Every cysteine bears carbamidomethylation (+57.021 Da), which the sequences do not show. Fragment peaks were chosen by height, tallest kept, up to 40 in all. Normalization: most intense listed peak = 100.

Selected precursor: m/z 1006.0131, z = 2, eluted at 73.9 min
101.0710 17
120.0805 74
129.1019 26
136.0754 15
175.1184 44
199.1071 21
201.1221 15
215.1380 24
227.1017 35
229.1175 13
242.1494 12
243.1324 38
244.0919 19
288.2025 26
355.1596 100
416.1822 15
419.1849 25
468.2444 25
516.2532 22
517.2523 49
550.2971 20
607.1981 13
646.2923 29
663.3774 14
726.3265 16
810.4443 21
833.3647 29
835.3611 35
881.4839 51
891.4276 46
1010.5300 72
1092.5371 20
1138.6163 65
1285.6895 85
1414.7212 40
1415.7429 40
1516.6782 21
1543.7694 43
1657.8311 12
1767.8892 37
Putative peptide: PEQIEEFKEAFLLFDR
Confidence: 99%
Lower-ranked matches: none close
Matched intensity: 65%; Cleavages seen: 12 of 15; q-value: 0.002; Protein match: Myosin light chain 3 (Myl3, P09542); Cleavage: one end was not made by the enzyme; Stretches of unproven order: P1-E2, L13-D15
Interpreted peaks:
101.07: immonium Q
120.08: immonium F
175.12: y1
199.11: a2
215.14: IE-CO internal
227.10: b2
242.15: QI internal
243.13: IE internal
355.16: b3
468.24: b4
550.30: y4
663.38: y5
726.33: b6
810.44: y6
881.48: y7
1010.53: y8
1138.62: y9
1285.69: y10
1414.72: y11
1543.77: y12
1767.89: y14-NH3

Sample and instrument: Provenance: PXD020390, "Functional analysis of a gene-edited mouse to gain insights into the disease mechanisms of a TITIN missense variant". The sample originates from Mus musculus. Recorded for this sample: material: heart. The proteins underwent trypsin digestion. Acquisition instrument: Q Exactive.